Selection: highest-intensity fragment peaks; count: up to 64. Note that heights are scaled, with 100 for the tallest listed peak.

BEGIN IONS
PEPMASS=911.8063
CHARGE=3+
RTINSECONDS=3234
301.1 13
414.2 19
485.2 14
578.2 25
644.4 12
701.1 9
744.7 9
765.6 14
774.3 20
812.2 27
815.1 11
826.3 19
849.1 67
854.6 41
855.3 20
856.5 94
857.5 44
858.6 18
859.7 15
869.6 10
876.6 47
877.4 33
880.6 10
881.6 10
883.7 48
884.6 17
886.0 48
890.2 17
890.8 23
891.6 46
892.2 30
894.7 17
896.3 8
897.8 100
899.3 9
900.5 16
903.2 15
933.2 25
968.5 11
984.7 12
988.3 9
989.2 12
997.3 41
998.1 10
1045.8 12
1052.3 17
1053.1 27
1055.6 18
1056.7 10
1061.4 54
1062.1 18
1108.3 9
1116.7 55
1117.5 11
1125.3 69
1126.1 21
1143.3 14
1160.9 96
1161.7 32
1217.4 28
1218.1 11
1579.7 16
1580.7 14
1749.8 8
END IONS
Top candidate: [Carbamyl]-EQLAQQQVHVEMDVAKPDLTAALR (confidence 0.90)
Calculated mass: 2732.3916 Da; Matched intensity: 50%; Bonds covered: 16 of 23; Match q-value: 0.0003; Protein: Glial fibrillary acidic protein (Gfap, P03995); Location: 210-233; Order taken from the database: M12-D13, P17-D18, L19-R24
Fragment annotation: [(301.1, "b2"), (414.2, "b3"), (485.2, "b4"), (578.2, "y11^2+"), (644.4, "y6"), (701.1, "y13^2+"), (765.6, "y14^2+"), (774.3, "y21^3+"), (812.2, "y22^3+"), (815.1, "y15^2+"), (854.6, "y23^3+"), (856.5, "y8"), (857.5, "y8 M+1"), (883.7, "y16^2+"), (933.2, "y17^2+"), (968.5, "b8"), (984.7, "y9"), (988.3, "b17^2+ or y18-H2O^2+"), (997.3, "y18^2+"), (1045.8, "b18^2+"), (1052.3, "y19-H2O^2+"), (1055.6, "y10"), (1056.7, "y10 M+1"), (1061.4, "y19^2+"), (1125.3, "y20^2+"), (1160.9, "y21^2+"), (1217.4, "y22^2+"), (1579.7, "b13"), (1580.7, "b13 M+1"), (1749.8, "b15")]

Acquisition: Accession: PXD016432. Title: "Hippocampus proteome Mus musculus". Material from Mus musculus was analysed. Digestion was done with trypsin. Fragment spectra were generated by CID and measured on Orbitrap Fusion ETD. Fragments were measured at unit resolution, so match them within 0.5 m/z.